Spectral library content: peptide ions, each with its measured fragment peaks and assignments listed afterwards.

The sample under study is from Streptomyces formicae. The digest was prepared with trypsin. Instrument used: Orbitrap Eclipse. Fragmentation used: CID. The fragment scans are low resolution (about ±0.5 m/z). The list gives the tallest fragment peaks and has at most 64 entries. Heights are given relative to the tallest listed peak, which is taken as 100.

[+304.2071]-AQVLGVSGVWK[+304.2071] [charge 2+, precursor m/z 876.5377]
348.14 5 a1
376.24 14 b1
451.34 42 y1
476.28 4 a2
504.30 34 b2
575.36 9 a3
586.34 5 b3-NH3
603.29 54 b3
637.38 82 y2
638.38 5 y2 M+1
712.92 4
716.45 65 b4
717.45 5 b4 M+1
736.45 7 y3
773.50 55 b5
774.38 5 b5 M+1
787.87 5
792.39 4
793.45 44 y4
798.62 4
801.83 5
802.96 5
805.29 5
824.05 6
827.75 12
836.29 12
844.53 25 a6
853.11 6
858.42 7
858.95 6
862.37 7
867.52 22 prec-H2O++
868.05 12
880.48 20 y5
959.53 37 b7
979.58 9 y6
1016.56 16 b8
1036.58 100 y7
1037.11 4
1037.57 9
1098.48 4
1115.67 62 b9
1116.68 7 b9 M+1
1149.69 65 y8
1150.69 8 y8 M+1
1248.75 31 y9
1249.88 4 y9 M+1
1257.77 6
1301.70 32 b10
1302.80 4 b10 M+1
1359.95 4
1376.84 25 y10
1447.85 10
1522.78 17
1590.88 8
1591.90 54
1592.91 19
1593.41 4
1593.92 25
1594.94 50
1595.90 44
1596.90 27
1597.88 31
1598.79 9
Certainty: high

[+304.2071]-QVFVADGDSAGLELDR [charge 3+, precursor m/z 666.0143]
288.11 4
290.19 7 y2
340.28 4
389.66 10
403.22 10 y3
418.28 3
425.21 10 b5++
449.28 4
451.29 8
453.15 3
508.10 3
518.24 5
519.25 11
532.32 30 b2 or y4
533.16 9
543.25 4
544.26 21
545.22 48
568.85 5 b8++
569.64 3
574.28 5 y11++
592.29 24
592.91 17
603.28 9 b9-H2O++
605.22 31
605.68 15
609.72 7 y12++
612.31 16 b9++
629.97 15
630.84 100
631.40 38
638.25 6
638.81 36 b10-H2O++
639.34 13
645.18 7
647.82 20 b10++
648.32 20
649.33 7
654.18 12
657.05 9
657.39 9
676.26 13 b11++
679.37 10 b3
702.39 36 y6
703.29 9 y6 M+1
705.22 4
723.72 4
733.01 31 y14++ or b12++
773.35 9 y7
778.41 18 b4
797.21 5
797.64 9 b13++
836.16 3
849.39 4 b5
853.93 8 b14++
854.32 6
854.62 4
860.48 5 y8
911.83 3
1147.54 4 y11
1170.67 5
1173.64 5
1174.64 4
1175.61 4
Certainty: high

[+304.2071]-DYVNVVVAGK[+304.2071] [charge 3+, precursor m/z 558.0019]
166.02 5
371.16 5
374.22 4
439.20 4
439.88 7
448.20 13 b5++
448.68 4
451.30 30 y1
452.32 11 y1 M+1
465.85 5
488.33 8
488.81 20 b6-H2O++
489.28 24
489.83 9
490.29 9
497.76 55 b6++
498.29 15
508.32 99 y2
509.34 19 y2 M+1
522.42 7
524.28 15
524.79 21
525.34 12
526.39 6
534.65 5
540.24 9
543.39 10
547.28 79 b7++
547.84 22
548.47 8
548.99 10
549.53 7
576.26 13
579.40 20 y3
580.38 6 y3 M+1
582.83 100 b8++
583.35 41
610.78 7
611.32 32 b9++
611.83 5
623.35 8
624.34 8
625.29 4
634.33 6
678.34 11 y4
678.69 6
694.50 7
695.42 7
696.32 4
724.43 5
741.32 5
747.51 4
749.43 5
756.48 4
757.66 7
758.38 4
758.90 5
759.36 5
770.84 4
817.85 7
818.49 9
878.60 5
994.47 4 b6
1341.75 7
Certainty: high

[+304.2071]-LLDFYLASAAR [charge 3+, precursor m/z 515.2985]
175.07 4 y1
246.16 17 y2
247.19 3
285.63 4
294.70 10 y6++
295.18 3
317.16 25 y3
318.23 7
328.10 4
376.16 8 y7++
376.66 7
397.24 10 b4++
397.68 4
404.25 70 y4
405.20 22 y4 M+1
450.15 5
451.33 4
457.26 10 y5-H2O
464.78 4
465.19 3
466.31 6
474.82 3
475.25 100 y5
476.26 36 y5 M+1
477.26 4
478.75 54 b5++
479.29 56
479.81 7
480.21 5
497.64 3
498.31 4
501.76 3
503.57 3
506.74 8
535.29 57 b6++
535.89 82
570.13 5
570.77 53
571.29 88 b7++
571.83 17
588.34 34 y6
589.37 15 y6 M+1
600.75 3
605.72 4
614.29 23 b8++
614.94 36
640.81 12 b9-H2O++
641.31 23
641.81 8
646.43 12 b3
647.50 3 b3 M+1
649.82 4 b9++
650.34 8
685.30 3
685.93 10
703.46 4
751.40 6 y7
752.37 4
793.46 36 b4
794.45 23 b4 M+1
795.45 4
956.58 31 b5
957.52 31
958.57 6
Certainty: high

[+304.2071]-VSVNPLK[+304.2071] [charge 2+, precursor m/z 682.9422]
305.27 3
321.12 6
323.15 5
376.21 8 a1
404.22 24 b1
451.29 21 y1
475.79 4
491.26 10 b2
533.15 3
539.33 3
539.78 4
549.13 4
562.33 4 a3
564.38 3 y2
569.75 4
572.22 4
572.54 5
580.31 3
590.38 18 b3
596.16 7
618.66 7
626.32 6
646.94 8
647.64 100
648.13 60
649.71 6
651.03 6
656.58 12
657.09 6
660.24 6
661.56 70 y3
665.24 6
665.60 6
668.82 8
671.02 8
672.32 6
673.85 24 prec-H2O++
674.37 30
676.49 13
677.36 6
704.43 34 b4
705.37 4 b4 M+1
769.24 3
775.46 31 y4
776.51 4 y4 M+1
791.04 6
874.41 7
914.55 18 b6
915.54 4 b6 M+1
926.53 7
945.89 4
961.56 47 y6
962.62 10 y6 M+1
993.45 5
1060.57 3
1133.61 5
1135.69 10
1204.73 28
1205.62 11
1206.75 22
1207.72 56
1208.71 25
1209.68 20
1210.64 11
Certainty: high